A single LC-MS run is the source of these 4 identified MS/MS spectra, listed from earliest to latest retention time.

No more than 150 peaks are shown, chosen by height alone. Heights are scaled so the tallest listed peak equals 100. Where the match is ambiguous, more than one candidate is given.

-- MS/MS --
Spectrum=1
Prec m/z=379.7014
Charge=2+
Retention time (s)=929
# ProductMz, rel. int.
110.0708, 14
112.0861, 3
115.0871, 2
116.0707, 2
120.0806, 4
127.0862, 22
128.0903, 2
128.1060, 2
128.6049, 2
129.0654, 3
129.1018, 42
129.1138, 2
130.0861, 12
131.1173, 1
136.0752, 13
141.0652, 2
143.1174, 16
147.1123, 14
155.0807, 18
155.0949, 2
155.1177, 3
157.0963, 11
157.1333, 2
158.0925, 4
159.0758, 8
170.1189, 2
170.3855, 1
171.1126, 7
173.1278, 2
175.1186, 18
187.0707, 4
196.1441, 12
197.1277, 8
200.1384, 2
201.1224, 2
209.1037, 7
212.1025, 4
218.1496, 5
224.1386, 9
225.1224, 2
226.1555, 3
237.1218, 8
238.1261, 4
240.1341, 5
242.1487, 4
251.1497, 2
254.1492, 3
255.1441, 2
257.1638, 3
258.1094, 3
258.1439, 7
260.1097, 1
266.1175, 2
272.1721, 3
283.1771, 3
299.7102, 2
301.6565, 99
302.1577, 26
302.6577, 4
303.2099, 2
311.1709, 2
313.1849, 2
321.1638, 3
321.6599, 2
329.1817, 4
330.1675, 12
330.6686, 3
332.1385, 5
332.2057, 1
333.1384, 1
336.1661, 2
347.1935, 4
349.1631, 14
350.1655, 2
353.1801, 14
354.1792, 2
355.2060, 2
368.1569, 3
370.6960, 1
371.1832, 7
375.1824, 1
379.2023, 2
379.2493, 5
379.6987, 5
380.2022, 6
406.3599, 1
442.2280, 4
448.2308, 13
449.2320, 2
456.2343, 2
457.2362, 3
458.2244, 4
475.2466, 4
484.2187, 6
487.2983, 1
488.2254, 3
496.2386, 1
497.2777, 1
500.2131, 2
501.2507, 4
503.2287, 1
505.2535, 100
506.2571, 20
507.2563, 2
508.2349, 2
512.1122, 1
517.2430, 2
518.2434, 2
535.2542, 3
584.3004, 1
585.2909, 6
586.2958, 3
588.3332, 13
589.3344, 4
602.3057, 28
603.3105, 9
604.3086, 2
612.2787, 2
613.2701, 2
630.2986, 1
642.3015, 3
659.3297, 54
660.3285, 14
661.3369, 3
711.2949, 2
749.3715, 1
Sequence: VGPGVC[+71.0371]R - fairly confident, 90%
Species: Homo sapiens
What each peak is: y1 = 175.1186, y2 = 349.1631, y3 = 448.2308, y4 = 505.2535, y5 = 602.3057, y5(2+) = 301.6565, y6 = 659.3297, y6(2+) = 330.1675, b2 = 157.0963, b3 = 254.1492, b4 = 311.1709, y1-17 = 158.0925, y2-17 = 332.1385, y4-17 = 488.2254, y6-17 = 642.3015, a2 = 129.1018, a3 = 226.1555, a4 = 283.1771, p-18(2+) = 370.6960, p(2+) = 379.6987, GP-28 internal = 127.0862, GP internal = 155.0807, GPG internal = 212.1025, immonium R-17 = 112.0861, immonium R = 129.1138, GP-28 internal M+1 = 128.0903, y5(2+) M+1 = 302.1577, y5(2+) M+2 = 302.6577, y6(2+) M+1 = 330.6686, y2-17 M+1 = 333.1384, y2 M+1 = 350.1655, y3 M+1 = 449.2320, y4 M+1 = 506.2571, y4 M+2 = 507.2563, y5 M+1 = 603.3105, y5 M+2 = 604.3086, y6 M+1 = 660.3285, y6 M+2 = 661.3369

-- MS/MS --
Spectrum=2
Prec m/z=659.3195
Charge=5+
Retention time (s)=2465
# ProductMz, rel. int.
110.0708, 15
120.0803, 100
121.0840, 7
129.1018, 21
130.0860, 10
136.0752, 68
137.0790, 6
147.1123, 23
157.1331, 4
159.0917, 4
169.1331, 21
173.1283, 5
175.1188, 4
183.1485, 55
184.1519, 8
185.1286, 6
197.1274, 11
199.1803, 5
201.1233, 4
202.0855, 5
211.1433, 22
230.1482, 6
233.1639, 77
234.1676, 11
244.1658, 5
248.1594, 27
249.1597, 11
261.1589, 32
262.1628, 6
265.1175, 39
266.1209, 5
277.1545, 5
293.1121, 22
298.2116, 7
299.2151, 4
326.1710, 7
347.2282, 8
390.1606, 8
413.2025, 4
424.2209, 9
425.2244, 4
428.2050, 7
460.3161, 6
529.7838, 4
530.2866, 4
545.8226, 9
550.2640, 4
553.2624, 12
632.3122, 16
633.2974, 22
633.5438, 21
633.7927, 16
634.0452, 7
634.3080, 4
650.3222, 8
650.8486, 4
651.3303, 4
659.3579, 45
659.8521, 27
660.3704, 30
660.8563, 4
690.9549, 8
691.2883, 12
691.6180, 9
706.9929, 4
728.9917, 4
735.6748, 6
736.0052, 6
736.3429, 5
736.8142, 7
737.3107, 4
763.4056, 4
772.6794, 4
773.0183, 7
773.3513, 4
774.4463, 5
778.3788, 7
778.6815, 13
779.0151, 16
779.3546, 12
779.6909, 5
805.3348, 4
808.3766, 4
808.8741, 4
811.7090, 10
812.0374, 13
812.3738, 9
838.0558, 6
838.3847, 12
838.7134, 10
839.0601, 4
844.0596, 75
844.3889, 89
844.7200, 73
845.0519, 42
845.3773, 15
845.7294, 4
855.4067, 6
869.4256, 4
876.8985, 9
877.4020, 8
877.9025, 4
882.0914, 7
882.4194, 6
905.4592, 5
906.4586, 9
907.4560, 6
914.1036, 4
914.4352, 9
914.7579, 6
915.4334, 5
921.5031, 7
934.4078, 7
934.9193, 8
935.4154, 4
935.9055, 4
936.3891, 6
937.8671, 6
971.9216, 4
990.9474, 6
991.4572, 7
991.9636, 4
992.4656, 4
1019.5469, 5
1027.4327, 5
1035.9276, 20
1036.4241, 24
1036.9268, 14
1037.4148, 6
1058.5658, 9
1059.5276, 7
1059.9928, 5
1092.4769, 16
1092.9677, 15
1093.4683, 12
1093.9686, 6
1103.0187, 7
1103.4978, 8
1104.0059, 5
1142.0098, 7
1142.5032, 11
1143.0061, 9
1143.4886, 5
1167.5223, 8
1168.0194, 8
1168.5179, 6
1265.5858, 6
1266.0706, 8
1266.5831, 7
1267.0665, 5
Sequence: FLYEPLPVESHLDHC[+71.0371]MHDHFNAEIVTK - fairly confident, 90%
Species: Homo sapiens
What each peak is: y1 = 147.1123, y2 = 248.1594, y3 = 347.2282, y4 = 460.3161, y7 = 774.4463, y8 = 921.5031, y9 = 1058.5658, y9(2+) = 529.7838, y13(2+) = 808.3766, y14(2+) = 876.8985, y15(2+) = 934.4078, y16(2+) = 990.9474, y18(2+) = 1103.0187, y18(3+) = 735.6748, y19(2+) = 1167.5223, y19(3+) = 778.6815, y20(3+) = 811.7090, y21(2+) = 1265.5858, y21(3+) = 844.0596, y23(3+) = 914.1036, b2 = 261.1589, b3 = 424.2209, b4 = 553.2624, b5 = 650.3222, b6 = 763.4056, y1-18 = 129.1018, y1-17 = 130.0860, y2-18 = 230.1482, b5-18 = 632.3122, a2 = 233.1639, PV-28 internal = 169.1331, VT-28 internal = 173.1283, PL-28 internal = 183.1485, PV internal = 197.1274, VT internal = 201.1233, PL internal = 211.1433, LY-28 internal = 249.1597, YE-28 internal = 265.1175, LY internal = 277.1545, YE internal = 293.1121, PVE internal = 326.1710, PVES internal = 413.2025, PVESH internal = 550.2640, immonium H = 110.0708, immonium F = 120.0803, immonium Y = 136.0752, immonium F M+1 = 121.0840, immonium Y M+1 = 137.0790, PL-28 internal M+1 = 184.1519, a2 M+1 = 234.1676, b2 M+1 = 262.1628, YE-28 internal M+1 = 266.1209, b3 M+1 = 425.2244, y9(2+) M+1 = 530.2866, b5 M+1 = 651.3303, y18(3+) M+1 = 736.0052, y18(3+) M+2 = 736.3429, y19(3+) M+1 = 779.0151, y19(3+) M+2 = 779.3546, y19(3+) M+3 = 779.6909, y13(2+) M+1 = 808.8741, y20(3+) M+1 = 812.0374, y20(3+) M+2 = 812.3738, y21(3+) M+1 = 844.3889, y21(3+) M+2 = 844.7200, y21(3+) M+3 = 845.0519, y14(2+) M+1 = 877.4020, y14(2+) M+2 = 877.9025, y23(3+) M+1 = 914.4352, y16(2+) M+1 = 991.4572, y16(2+) M+2 = 991.9636, y16(2+) M+3 = 992.4656, y19(2+) M+1 = 1168.0194, y19(2+) M+2 = 1168.5179

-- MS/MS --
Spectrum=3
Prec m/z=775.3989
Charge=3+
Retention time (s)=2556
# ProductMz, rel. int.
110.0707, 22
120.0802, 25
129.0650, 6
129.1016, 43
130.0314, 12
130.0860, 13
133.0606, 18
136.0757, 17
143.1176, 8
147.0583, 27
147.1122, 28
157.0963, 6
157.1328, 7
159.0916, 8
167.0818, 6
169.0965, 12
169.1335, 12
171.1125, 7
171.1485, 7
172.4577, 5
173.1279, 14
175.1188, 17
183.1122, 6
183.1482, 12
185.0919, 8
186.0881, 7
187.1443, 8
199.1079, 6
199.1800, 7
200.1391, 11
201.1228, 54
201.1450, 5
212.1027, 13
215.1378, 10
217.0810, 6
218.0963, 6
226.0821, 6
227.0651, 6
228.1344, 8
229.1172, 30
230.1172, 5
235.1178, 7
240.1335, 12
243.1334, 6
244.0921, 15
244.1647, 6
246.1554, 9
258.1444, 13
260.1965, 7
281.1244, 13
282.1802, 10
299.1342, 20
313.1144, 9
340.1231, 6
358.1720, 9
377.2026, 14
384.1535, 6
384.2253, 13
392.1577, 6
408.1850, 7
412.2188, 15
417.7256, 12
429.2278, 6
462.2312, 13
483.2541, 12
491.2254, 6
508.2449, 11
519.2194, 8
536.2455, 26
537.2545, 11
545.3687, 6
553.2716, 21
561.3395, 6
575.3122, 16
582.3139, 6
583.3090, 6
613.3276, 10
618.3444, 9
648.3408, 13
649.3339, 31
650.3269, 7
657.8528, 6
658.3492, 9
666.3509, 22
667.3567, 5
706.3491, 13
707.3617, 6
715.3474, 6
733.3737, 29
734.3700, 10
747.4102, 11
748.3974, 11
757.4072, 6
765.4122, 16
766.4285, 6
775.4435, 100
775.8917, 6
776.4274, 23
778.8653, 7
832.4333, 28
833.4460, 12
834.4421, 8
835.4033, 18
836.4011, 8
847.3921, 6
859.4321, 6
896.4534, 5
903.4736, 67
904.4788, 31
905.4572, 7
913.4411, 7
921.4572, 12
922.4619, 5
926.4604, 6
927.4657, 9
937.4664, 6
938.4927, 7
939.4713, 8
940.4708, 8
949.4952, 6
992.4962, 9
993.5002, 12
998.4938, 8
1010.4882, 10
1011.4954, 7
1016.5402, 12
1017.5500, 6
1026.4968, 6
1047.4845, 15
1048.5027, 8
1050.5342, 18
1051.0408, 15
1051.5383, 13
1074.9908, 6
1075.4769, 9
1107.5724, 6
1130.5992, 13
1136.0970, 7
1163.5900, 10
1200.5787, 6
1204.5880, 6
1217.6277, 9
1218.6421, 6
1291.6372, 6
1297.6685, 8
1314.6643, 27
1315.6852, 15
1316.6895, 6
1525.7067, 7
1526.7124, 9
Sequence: QGNGPVLVC[+71.0371]APSNIAVDQLTEK - fairly confident, 90%
Species: Homo sapiens
What each peak is: y1 = 147.1122, y3 = 377.2026, y5 = 618.3444, y6 = 733.3737, y7 = 832.4333, y8 = 903.4736, y9 = 1016.5402, y10 = 1130.5992, y11 = 1217.6277, y12 = 1314.6643, y12(2+) = 657.8528, b2 = 186.0881, b6 = 553.2716, b7 = 666.3509, b8 = 765.4122, b9 = 939.4713, b10 = 1010.4882, b11 = 1107.5724, y1-18 = 129.1016, y1-17 = 130.0860, y2-18 = 258.1444, y6-18 = 715.3474, y12-17 = 1297.6685, y17-17(2+) = 927.4657, b4-17 = 340.1231, b6-17 = 536.2455, b7-18 = 648.3408, b7-17 = 649.3339, b8-18 = 747.4102, b8-17 = 748.3974, b9-18 = 921.4572, b10-18 = 992.4962, b10-17 = 993.5002, PSN-18 internal = 281.1244, PSN internal = 299.1342, PSNI internal = 412.2188, PSNIA internal = 483.2541, y12(2+) M+1 = 658.3492, b7 M+1 = 667.3567, y8 M+1 = 904.4788, b9-18 M+1 = 922.4619, b9 M+1 = 940.4708, b10 M+1 = 1011.4954, y9 M+1 = 1017.5500

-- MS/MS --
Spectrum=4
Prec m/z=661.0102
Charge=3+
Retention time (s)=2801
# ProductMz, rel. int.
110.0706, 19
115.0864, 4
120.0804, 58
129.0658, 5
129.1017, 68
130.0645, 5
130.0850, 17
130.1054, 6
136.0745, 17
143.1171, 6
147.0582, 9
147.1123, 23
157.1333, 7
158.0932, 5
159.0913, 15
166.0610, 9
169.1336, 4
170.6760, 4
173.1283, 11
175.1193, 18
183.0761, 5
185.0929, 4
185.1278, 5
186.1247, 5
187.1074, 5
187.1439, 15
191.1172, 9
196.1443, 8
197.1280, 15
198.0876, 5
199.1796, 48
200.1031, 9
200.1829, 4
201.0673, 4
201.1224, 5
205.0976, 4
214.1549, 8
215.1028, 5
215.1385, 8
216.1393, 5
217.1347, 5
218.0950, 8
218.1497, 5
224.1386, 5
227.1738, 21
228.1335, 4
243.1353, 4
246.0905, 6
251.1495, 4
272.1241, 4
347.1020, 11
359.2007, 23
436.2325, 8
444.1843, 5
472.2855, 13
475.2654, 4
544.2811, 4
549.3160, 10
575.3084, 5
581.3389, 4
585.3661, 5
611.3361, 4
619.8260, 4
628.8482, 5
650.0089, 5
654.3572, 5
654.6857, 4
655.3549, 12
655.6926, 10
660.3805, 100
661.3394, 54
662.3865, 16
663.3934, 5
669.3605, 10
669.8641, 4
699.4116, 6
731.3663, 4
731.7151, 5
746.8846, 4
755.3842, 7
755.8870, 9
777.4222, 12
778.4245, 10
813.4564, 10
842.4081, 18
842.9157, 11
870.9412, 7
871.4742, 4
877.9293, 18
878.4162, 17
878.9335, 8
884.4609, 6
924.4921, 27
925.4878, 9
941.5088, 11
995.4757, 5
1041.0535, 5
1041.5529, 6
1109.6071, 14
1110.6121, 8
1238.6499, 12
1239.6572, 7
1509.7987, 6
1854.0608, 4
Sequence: LLAC[+71.0371]GDVEGKFDILFNR - fairly confident, 90%
Species: Homo sapiens
What each peak is: y1 = 175.1193, y3 = 436.2325, y4 = 549.3160, y6 = 777.4222, y7 = 924.4921, y9 = 1109.6071, y10 = 1238.6499, y10(2+) = 619.8260, y11(2+) = 669.3605, y13(2+) = 755.3842, y14(2+) = 842.4081, y15(2+) = 877.9293, b2 = 227.1738, y1-17 = 158.0932, y13-17(2+) = 746.8846, a2 = 199.1796, GDV internal = 272.1241, C[+71.0371]GD internal = 347.1020, immonium F = 120.0804, a2 M+1 = 200.1829, y11(2+) M+1 = 669.8641, y13(2+) M+1 = 755.8870, y6 M+1 = 778.4245, y14(2+) M+1 = 842.9157, y7 M+1 = 925.4878, y9 M+1 = 1110.6121, y10 M+1 = 1239.6572

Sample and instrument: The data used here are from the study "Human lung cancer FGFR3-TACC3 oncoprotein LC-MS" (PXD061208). Source species: Homo sapiens. The sample: strain: A549; material: cell lysate immunoprecipitate; genotype: FGFR3 overexpression; extract: anti-FLAG immunoprecipitation. The peptides come from proteins digested with trypsin. Run on Orbitrap Exploris 480, fragmented with HCD.